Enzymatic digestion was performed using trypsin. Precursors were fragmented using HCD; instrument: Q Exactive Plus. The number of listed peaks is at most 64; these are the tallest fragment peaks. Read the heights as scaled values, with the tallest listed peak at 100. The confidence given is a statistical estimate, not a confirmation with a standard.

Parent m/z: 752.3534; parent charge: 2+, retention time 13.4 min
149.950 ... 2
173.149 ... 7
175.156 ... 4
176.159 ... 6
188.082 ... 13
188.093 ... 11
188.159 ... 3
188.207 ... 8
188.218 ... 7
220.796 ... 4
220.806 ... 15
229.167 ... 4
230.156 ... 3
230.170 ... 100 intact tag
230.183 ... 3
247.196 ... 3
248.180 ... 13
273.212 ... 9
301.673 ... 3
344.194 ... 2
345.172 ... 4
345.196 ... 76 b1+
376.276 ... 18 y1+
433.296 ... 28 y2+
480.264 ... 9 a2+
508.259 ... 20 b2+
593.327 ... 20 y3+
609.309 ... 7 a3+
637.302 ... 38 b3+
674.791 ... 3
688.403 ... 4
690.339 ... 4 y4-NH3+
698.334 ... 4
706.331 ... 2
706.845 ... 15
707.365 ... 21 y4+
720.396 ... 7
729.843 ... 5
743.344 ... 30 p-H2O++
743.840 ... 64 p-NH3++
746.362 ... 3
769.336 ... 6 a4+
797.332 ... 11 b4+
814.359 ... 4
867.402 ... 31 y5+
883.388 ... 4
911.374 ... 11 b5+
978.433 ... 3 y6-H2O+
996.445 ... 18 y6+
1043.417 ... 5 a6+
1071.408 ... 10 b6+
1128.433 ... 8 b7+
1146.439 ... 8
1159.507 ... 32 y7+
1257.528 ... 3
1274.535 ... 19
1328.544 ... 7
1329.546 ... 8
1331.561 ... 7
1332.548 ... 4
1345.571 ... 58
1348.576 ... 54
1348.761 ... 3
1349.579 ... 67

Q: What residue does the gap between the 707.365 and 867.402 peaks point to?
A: The difference is 160.037, which corresponds to cysteine (C) with carbamidomethylation, residue mass 160.031.

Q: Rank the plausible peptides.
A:
1. (+229.16)-DYEC(+57.02)NC(+57.02)GK(+229.16) [firm]

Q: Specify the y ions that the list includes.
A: y1, y2, y3, y4, y5, y6 and y7.

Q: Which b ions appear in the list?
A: b1, b2, b3, b4, b5, b6 and b7.

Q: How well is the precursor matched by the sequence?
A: From the calculated m/z, 752.3522, an error of +1.5 ppm follows.